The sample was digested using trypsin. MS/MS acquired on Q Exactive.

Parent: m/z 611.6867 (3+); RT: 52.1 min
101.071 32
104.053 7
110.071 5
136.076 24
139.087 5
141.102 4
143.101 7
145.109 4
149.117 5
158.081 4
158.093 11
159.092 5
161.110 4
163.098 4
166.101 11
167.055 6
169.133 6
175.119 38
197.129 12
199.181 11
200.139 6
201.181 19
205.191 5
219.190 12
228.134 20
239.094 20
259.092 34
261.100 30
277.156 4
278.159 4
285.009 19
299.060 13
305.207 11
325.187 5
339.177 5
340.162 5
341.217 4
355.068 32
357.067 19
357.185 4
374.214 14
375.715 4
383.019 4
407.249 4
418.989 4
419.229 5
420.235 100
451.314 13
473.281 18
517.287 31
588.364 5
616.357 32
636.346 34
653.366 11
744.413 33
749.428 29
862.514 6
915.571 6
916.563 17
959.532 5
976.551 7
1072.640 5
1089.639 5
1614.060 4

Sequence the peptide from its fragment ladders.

For the precursor at m/z 611.6867 in charge state 3+, the neutral mass is 1832.038 Da.

y series, reading in from the C-terminus, initial value water plus a proton (19.018):
y1 175.119: +156.101 = R
y3 374.214: +199.095 = a gap that could be A + Q
y4 473.281: +99.067 = V
y5 636.346: +163.065 = Y
y6 749.428: +113.082 = L/I
y7 862.514: +113.086 = L/I
y8 976.551: +114.037 = N
y9 1089.639: +113.088 = L/I
The whole peptide (MH+) lies 743.41 above the last y ion, matching unidentified residues

From the N-terminus, the b series, with one proton (1.007) as its origin:
b1 420.235: +419.228 = D with the terminal +304.21
b2 517.287: +97.052 = P
b3 616.357: +99.070 = V
b4 744.413: +128.056 = Q

The steps fix (+304.21)-DPVQLNLLYV{199.095}R, where a mass stands for residues that they leave open. Mass does not tell L from I, so L stands for either.

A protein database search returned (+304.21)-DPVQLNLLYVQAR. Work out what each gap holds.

- QA: calculated 199.096, observed 199.095
Peptide mass: 1832.046 Da (calculated).

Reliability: very strong
Explained peaks: 101.071 is Q immonium; 136.076 is Y immonium; 158.093 is y1-NH3; 169.133 is internal-PV-CO; 175.119 is y1; 197.129 is internal-PV; 200.139 is internal-VQ-CO; 228.134 is internal-VQ; 277.156 is internal-LY; 325.187 is internal-PVQ; 341.217 is internal-VQL; 357.185 is y3-NH3; 374.214 is y3; 420.235 is b1; 473.281 is y4; 517.287 is b2; 588.364 is a3; 616.357 is b3; 636.346 is y5; 744.413 is b4; 749.428 is y6; 862.514 is y7; 959.532 is y8-NH3; 976.551 is y8; 1089.639 is y9